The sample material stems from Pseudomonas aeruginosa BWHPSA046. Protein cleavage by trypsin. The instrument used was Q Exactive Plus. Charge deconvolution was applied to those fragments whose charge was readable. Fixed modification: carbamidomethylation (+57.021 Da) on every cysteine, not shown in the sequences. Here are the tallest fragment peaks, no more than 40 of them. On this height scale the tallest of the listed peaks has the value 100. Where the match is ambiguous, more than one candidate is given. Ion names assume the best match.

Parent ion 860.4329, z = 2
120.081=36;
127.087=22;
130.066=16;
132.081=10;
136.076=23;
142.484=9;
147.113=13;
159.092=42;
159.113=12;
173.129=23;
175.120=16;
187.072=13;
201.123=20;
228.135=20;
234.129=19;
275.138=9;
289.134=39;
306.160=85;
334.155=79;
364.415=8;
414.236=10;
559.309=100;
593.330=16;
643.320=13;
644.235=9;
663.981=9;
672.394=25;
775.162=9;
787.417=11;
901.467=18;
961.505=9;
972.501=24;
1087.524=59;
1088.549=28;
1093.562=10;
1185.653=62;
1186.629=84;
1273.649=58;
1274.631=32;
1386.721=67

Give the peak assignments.
147.11	y1 +K
559.31	y5
672.39	y6 +L
787.42	y7 +D
901.47	y8 +N
972.50	y9 +A
1087.52	y10 +D
1273.65	y12 +SV
1386.72	y13 +L
334.16	b2 +WF
306.16	a2
173.13	internal LS-CO
187.07	internal DA
201.12	internal LS
120.08	imm. F
159.09	imm. W

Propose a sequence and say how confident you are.
WFLSVDANDLPESVK [0.99]

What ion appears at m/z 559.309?
Peak m/z 559.309 -> y5: the last 5 residues (PESVK), charge 1+.

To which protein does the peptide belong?
UDP-N-acetyl-2-amino-2-deoxy-D-glucuronate oxidase (wbpB, G3XD23), residues 226 to 240.

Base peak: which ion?
That's y5 at m/z 559.309, in other words the last 5 residues (PESVK), charge 1+.